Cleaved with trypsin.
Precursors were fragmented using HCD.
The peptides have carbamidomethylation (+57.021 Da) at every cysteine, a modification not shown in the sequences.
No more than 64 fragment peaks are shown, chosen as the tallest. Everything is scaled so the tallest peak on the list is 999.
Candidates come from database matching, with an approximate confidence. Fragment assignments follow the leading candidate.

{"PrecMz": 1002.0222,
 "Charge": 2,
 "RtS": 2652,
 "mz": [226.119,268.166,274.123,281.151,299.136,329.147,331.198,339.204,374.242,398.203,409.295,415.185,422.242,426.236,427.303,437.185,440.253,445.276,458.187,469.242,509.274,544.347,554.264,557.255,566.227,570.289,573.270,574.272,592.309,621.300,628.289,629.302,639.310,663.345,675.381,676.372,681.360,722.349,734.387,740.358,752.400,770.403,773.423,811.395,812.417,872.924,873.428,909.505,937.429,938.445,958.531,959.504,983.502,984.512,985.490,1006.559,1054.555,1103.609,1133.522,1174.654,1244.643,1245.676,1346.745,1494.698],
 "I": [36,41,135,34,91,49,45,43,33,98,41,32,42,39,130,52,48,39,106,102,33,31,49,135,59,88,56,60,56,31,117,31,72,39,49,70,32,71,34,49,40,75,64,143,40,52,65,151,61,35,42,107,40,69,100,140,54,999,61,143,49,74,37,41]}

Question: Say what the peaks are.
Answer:
268.17 int. PAV
299.14 b(3)
331.20 y(3)
339.20 int. PAVA
398.20 b(4)
440.25 int. PAVAT
469.24 b(5)
570.29 b(6)
639.31 b(7)-H2O
740.36 b(8)-H2O
811.40 b(9)-H2O
909.51 y(9)
1006.56 y(10)
1103.61 y(11)
1174.65 y(12)
1245.68 y(13)
1346.75 y(14)

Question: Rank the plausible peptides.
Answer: (carb)-SPAVATSTAAPPPPSSPLPSK (almost certain)

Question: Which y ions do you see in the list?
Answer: y3, y9, y10, y11, y12, y13 and y14.

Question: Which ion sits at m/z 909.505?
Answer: The identity of the m/z 909.505 peak is y(9): the last 9 residues (PPSSPLPSK), charge 1+.

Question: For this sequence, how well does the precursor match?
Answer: The error is -3.6 ppm, given a calculated m/z of 1002.0258.